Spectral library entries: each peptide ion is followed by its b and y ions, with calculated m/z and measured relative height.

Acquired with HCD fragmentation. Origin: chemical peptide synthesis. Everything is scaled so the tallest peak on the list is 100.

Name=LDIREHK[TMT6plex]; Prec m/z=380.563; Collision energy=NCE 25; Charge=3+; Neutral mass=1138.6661
229.12;4.0 "b2"
257.17;3.0 "y2²⁺"
376.28;11.0 "y1"
382.71;2.0 "b6²⁺"
399.74;6.0 "y4²⁺"
456.28;55.0 "y5²⁺"
513.80;100.0 "y6²⁺"
627.35;1.0 "b5"
642.38;2.0 "y3"

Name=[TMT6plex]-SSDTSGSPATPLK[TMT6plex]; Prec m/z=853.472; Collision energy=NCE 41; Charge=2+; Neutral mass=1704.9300
317.20;24.0 "b1"
376.28;76.0 "y1"
404.23;12.0 "b2"
428.28;5.0 "y6²⁺"
489.36;11.0 "y2"
519.26;95.0 "b3"
586.41;100.0 "y3"
620.31;20.0 "b4"
687.46;16.0 "y4"
707.34;17.0 "b5"
758.50;4.0 "y5"
764.36;31.0 "b6"
851.39;49.0 "b7"
855.55;23.0 "y6"
942.58;3.0 "y7"
948.45;4.0 "b8"
999.60;2.0 "y8"
1019.48;19.0 "b9"
1120.53;10.0 "b10"
1187.68;2.0 "y10"
1217.58;2.0 "b11"

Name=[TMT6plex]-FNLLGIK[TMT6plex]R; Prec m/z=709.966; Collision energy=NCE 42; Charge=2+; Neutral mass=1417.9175
175.12;75.0 "y1"
351.74;2.0 "y4²⁺"
377.24;67.0 "b1"
408.29;3.0 "y5²⁺"
464.83;4.0 "y6²⁺"
491.28;100.0 "b2"
521.85;4.0 "y7²⁺"
532.38;10.0 "y2"
604.37;60.0 "b3"
622.91;12.0 "b7²⁺"
645.46;5.0 "y3"
702.48;22.0 "y4"
717.45;37.0 "b4"
774.47;47.0 "b5"
815.57;18.0 "y5"
887.56;19.0 "b6"
928.65;9.0 "y6"
1042.69;21.0 "y7"

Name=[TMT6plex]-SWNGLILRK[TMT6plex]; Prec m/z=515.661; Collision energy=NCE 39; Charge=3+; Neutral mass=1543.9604
317.20;36.4 "b1"
323.23;9.1 "y3²⁺"
376.28;100.0 "y1"
503.28;9.1 "b2"
521.85;18.2 "y7²⁺"
585.35;9.1 "b8²⁺"
614.89;18.2 "y8²⁺"
617.32;9.1 "b3"
674.35;72.7 "b4"
787.43;45.5 "b5"
900.51;9.1 "b6"